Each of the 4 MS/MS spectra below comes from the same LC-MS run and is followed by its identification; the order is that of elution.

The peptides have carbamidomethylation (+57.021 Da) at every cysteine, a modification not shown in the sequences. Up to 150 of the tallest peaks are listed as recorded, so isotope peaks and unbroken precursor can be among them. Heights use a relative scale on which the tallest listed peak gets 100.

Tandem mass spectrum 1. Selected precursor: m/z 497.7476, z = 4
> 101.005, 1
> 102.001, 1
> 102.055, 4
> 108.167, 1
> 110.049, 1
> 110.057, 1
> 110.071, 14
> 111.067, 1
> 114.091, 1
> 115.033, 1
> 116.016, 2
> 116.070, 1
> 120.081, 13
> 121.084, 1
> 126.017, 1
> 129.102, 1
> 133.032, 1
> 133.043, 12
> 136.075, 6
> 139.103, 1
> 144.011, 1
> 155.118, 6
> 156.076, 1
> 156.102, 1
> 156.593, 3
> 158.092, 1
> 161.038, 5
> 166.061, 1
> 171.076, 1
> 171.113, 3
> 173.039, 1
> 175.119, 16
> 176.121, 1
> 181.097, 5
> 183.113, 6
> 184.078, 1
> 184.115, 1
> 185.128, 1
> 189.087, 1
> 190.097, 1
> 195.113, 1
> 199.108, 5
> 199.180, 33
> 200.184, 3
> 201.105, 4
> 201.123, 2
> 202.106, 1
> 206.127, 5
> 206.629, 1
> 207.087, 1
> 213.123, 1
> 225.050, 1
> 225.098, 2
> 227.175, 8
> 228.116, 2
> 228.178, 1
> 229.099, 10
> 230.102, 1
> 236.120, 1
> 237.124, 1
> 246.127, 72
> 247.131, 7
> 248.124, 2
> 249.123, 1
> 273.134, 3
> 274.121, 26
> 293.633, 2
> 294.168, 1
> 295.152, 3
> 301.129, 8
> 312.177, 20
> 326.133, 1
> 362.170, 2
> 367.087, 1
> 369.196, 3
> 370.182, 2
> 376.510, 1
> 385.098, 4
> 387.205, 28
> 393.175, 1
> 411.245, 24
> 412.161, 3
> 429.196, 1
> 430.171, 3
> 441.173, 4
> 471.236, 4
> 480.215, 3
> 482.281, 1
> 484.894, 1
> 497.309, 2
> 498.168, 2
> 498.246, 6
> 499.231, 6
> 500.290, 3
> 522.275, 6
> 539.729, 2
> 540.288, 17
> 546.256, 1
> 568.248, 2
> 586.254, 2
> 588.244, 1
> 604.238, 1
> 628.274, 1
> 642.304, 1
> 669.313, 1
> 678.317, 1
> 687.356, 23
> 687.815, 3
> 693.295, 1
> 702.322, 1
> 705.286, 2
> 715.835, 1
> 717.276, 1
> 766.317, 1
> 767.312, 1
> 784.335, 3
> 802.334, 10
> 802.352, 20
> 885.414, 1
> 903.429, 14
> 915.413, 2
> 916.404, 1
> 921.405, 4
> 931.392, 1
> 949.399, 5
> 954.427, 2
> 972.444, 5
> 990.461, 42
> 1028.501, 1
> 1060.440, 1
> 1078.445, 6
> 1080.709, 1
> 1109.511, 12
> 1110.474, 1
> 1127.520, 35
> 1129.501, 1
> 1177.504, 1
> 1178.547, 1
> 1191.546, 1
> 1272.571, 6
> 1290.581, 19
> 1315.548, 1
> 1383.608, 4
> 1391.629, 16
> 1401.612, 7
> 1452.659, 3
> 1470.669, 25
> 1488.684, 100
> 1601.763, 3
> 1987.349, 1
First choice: CLLIPTYHSTDFEVHR
Confidence in the match: 0.99
Fragment matches: 102.06: immonium E, 110.07: immonium H, 120.08: immonium F, 121.08: immonium F M+1, 133.04: a1, 136.08: immonium Y, 156.59: y2 2+, 158.09: y1-NH3, 171.08: internal ST-H2O, 171.11: internal PT-CO, 175.12: y1, 176.12: y1 M+1, 181.10: internal PT-H2O, 189.09: internal ST, 199.11: internal PT, 199.18: internal LL-CO, 200.18: internal LL-CO M+1, 206.13: y3 2+, 206.63: y3 2+ M+1, 207.09: internal HS-H2O, 225.10: internal HS, 227.18: internal LL, 228.18: internal LL M+1, 246.13: a2, 247.13: a2 M+1, 273.13: internal YH-CO, 274.12: b2, 294.17: y2-H2O, 295.15: y2-NH3, 301.13: internal YH, 312.18: y2, 362.17: internal PTY, 369.20: b3-H2O, 376.51: y9 3+, 387.21: b3, 411.25: y3, 441.17: internal HSTD, 482.28: b4-H2O, 499.23: internal PTYH, 500.29: b4, 522.28: y4-H2O, 540.29: y4, 642.30: b11-H2O 2+, 687.36: y5, 715.84: b12-H2O 2+, 885.41: y7-H2O, 903.43: y7, 972.44: y8-H2O, 990.46: y8, 1109.51: y9-H2O, 1127.52: y9, 1272.57: y10-H2O, 1290.58: y10, 1391.63: y11, 1470.67: y12-H2O, 1488.68: y12, 1601.76: y13

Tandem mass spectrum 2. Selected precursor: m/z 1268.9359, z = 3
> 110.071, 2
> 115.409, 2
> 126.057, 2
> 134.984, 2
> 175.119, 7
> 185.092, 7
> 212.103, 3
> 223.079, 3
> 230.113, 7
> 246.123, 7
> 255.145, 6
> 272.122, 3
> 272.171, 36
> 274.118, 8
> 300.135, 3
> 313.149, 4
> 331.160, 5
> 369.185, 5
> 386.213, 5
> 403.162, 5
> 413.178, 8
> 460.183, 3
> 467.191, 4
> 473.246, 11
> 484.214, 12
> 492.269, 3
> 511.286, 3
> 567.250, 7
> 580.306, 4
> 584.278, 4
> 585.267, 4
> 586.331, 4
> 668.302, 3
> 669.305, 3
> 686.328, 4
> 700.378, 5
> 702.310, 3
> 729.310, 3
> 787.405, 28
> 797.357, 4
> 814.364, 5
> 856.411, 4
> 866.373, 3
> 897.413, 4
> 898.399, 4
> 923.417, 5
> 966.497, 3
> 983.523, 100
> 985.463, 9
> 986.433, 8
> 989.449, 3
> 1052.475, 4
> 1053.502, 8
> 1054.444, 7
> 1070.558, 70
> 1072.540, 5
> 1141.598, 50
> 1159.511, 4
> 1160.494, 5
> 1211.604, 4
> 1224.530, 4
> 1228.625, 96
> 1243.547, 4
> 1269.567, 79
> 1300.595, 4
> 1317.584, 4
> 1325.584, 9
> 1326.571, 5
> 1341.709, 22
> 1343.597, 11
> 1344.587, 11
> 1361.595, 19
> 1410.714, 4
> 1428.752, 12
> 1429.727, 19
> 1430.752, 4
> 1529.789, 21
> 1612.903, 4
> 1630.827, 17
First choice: SWEGLSSHTSSTTPSGGNATTQTTSLSASPVSNLSNPR
Confidence in the match: 0.99
Fragment matches: 110.07: immonium H, 175.12: y1, 185.09: internal PS, 212.10: internal NP, 230.11: internal TQ, 246.12: a2, 255.15: y2-NH3, 272.17: y2, 274.12: b2, 313.15: internal TTQ-H2O, 331.16: internal TTQ, 369.19: y3-NH3, 386.21: y3, 403.16: b3, 413.18: internal SSHT, 460.18: b4, 473.25: y4, 484.21: b9-H2O 2+, 492.27: y9 2+, 511.29: internal PVSNL, 586.33: y5, 700.38: y6, 729.31: b7-H2O, 787.41: y7, 866.37: b8-H2O, 966.50: y9-NH3, 983.52: y9, 1070.56: y10, 1141.60: y11, 1159.51: b11, 1211.60: y12-NH3, 1228.63: y12, 1341.71: y13, 1343.60: b13-H2O, 1361.60: b13, 1428.75: y14, 1529.79: y15, 1630.83: y16

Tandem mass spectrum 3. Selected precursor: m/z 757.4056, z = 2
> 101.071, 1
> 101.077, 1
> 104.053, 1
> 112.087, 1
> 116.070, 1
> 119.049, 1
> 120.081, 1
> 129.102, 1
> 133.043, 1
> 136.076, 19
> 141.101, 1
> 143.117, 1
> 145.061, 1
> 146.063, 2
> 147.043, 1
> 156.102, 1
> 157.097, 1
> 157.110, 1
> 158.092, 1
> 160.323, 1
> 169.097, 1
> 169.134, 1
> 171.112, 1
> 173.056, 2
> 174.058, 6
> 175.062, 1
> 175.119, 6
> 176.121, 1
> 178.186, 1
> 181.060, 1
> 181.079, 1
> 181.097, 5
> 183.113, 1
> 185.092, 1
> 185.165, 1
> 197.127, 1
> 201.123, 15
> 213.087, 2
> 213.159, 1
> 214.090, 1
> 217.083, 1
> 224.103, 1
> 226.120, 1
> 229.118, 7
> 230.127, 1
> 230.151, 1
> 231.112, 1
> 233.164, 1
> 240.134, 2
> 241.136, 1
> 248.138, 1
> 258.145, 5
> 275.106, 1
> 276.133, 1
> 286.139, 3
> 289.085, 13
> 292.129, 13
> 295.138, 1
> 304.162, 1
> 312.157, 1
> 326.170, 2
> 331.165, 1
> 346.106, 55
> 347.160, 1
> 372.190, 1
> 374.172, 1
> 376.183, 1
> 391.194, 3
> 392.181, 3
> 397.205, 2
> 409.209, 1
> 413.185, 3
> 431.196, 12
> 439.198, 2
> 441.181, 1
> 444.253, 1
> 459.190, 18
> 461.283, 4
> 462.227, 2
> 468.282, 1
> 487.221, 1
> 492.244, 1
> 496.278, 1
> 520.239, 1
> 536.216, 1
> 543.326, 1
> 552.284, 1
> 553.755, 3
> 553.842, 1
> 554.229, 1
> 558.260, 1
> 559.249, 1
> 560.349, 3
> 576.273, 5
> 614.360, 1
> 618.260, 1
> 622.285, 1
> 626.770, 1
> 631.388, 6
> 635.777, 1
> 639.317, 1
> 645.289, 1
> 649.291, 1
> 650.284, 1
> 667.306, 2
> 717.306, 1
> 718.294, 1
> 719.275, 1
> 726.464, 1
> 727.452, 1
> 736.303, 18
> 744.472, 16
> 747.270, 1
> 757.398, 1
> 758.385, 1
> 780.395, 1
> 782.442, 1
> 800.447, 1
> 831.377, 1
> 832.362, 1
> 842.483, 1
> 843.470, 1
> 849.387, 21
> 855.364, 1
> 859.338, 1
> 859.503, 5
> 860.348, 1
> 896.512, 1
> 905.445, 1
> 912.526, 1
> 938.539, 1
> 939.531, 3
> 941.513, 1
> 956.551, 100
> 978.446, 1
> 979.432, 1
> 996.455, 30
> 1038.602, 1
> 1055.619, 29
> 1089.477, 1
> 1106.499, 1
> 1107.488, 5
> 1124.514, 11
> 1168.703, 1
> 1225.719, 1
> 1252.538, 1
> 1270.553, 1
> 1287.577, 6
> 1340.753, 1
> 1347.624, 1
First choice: [Acetyl]-MDGIVPDIAVGTKR
Confidence in the match: 0.99
Fragment matches: 104.05: immonium M, 112.09: immonium R-NH3, 129.10: internal VG-CO, 143.12: internal GI-CO, 145.06: internal DG-CO, 146.06: a1, 157.10: internal VG, 157.11: y1-H2O, 158.09: y1-NH3, 169.13: internal VP-CO, 171.11: internal GI, 173.06: internal DG, 174.06: b1, 175.06: b1 M+1, 175.12: y1, 176.12: y1 M+1, 185.09: internal PD-CO, 185.17: internal IV-CO, 197.13: internal VP, 213.09: internal PD, 213.16: internal IV, 214.09: internal PD M+1, 230.15: internal TK, 240.13: internal VGT-H2O, 241.14: internal VGT-H2O M+1, 258.15: internal VGT, 286.14: internal DGI, 289.09: b2, 312.16: internal VPD, 326.17: internal PDI, 346.11: b3, 397.21: internal PDIA, 431.20: a4, 441.18: b4-H2O, 444.25: y4-NH3, 459.19: b4, 461.28: y4, 496.28: internal PDIAV, 543.33: y5-NH3, 558.26: b5, 560.35: y5, 614.36: y6-NH3, 631.39: y6, 726.46: y7-H2O, 727.45: y7-NH3, 744.47: y7, 859.50: y8, 938.54: y9-H2O, 939.53: y9-NH3, 956.55: y9, 1038.60: y10-NH3, 1055.62: y10, 1168.70: y11, 1225.72: y12, 1340.75: y13
Likely interfering peptide: DIYQFLCNASER (2+, m/z 758.35): 229.12: b2, 304.16: y2, 391.19: y3, 392.18: b3, 462.23: y4, 520.24: b4, 576.27: y5, 667.31: b5, 736.30: y6, 780.40: b6, 849.39: y7, 996.46: y8, 1124.51: y9, 1287.58: y10

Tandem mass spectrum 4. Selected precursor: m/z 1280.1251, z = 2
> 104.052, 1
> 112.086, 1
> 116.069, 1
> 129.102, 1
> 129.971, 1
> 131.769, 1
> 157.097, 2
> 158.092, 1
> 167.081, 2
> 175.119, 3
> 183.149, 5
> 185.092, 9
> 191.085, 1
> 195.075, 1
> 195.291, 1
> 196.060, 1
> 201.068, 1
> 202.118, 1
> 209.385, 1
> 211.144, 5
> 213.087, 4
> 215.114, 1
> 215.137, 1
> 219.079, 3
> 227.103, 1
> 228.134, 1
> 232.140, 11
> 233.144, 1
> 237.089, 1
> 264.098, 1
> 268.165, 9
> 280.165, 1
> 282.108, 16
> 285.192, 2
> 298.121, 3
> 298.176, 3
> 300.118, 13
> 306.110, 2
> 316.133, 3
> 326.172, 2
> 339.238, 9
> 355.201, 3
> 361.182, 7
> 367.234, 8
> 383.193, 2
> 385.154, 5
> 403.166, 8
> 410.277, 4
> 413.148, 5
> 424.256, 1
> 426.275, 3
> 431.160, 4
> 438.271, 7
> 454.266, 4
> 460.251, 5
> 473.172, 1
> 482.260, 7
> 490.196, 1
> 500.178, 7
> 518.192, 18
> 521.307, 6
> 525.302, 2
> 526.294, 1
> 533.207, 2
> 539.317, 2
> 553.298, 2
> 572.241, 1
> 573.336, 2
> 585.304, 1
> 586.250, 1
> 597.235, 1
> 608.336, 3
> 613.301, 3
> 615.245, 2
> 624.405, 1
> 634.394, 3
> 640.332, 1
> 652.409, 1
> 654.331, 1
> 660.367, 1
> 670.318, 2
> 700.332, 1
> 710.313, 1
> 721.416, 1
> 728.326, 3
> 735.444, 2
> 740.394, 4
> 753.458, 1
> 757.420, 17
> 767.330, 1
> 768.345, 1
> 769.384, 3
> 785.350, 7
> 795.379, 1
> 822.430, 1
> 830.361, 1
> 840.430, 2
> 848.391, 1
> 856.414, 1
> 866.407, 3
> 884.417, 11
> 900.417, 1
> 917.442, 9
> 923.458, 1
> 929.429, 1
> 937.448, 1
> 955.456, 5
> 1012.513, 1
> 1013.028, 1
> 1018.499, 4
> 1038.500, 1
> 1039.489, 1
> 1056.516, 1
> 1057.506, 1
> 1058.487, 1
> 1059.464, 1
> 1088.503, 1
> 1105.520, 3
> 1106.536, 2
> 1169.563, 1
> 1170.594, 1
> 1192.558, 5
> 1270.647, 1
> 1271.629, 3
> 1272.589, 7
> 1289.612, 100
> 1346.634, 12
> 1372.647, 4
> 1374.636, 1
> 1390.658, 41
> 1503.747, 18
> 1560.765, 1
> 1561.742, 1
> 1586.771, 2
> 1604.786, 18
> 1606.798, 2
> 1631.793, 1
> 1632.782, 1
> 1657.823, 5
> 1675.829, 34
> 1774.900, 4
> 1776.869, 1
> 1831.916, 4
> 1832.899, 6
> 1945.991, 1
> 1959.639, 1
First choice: DPSMSPLGVATLTPSSTCPSLVEGR
Confidence in the match: 0.99
Fragment matches: 104.05: immonium M, 112.09: immonium R-NH3, 129.10: internal GV-CO, 157.10: internal GV, 158.09: y1-NH3, 175.12: y1, 183.15: internal PL-CO, 185.09: a2, 191.09: internal SM-CO, 195.08: b2-H2O, 201.07: internal SM-H2O, 211.14: internal PL, 213.09: b2, 215.11: y2-NH3, 215.14: internal TL, 219.08: internal SM, 228.13: internal GVA, 232.14: y2, 233.14: y2 M+1, 268.17: internal PLG, 280.17: internal SPL-H2O, 282.11: b3-H2O, 298.12: internal PSM-H2O, 298.18: internal SPL, 300.12: b3, 306.11: internal SMS, 316.13: internal PSM, 361.18: y3, 367.23: internal PLGV, 403.17: a4, 413.15: b4-H2O, 431.16: b4, 438.27: internal PLGVA, 460.25: y4, 490.20: a5, 500.18: b5-H2O, 518.19: b5, 539.32: internal PLGVAT, 573.34: y5, 597.24: b6-H2O, 613.30: internal PSMSPL, 615.25: b6, 660.37: y6, 700.33: a7, 710.31: b7-H2O, 728.33: b7, 740.39: y7-NH3, 757.42: y7, 767.33: b8-H2O, 785.35: b8, 866.41: b9-H2O, 884.42: b9, 900.42: y8-NH3, 917.44: y8, 937.45: b10-H2O, 955.46: b10, 1013.03: y20-NH3 2+, 1018.50: y9, 1038.50: b11-H2O, 1088.50: y10-NH3, 1105.52: y10, 1192.56: y11, 1270.65: b13, 1272.59: y12-NH3, 1289.61: y12, 1372.65: y13-H2O, 1390.66: y13, 1503.75: y14, 1586.77: y15-H2O, 1604.79: y15, 1657.82: y16-H2O, 1675.83: y16, 1774.90: y17, 1831.92: y18

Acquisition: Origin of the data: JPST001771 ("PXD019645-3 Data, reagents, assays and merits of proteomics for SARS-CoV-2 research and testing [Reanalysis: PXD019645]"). Sample details: material: cells. Proteins were cut into peptides with trypsin. Instrument: Orbitrap Fusion Lumos.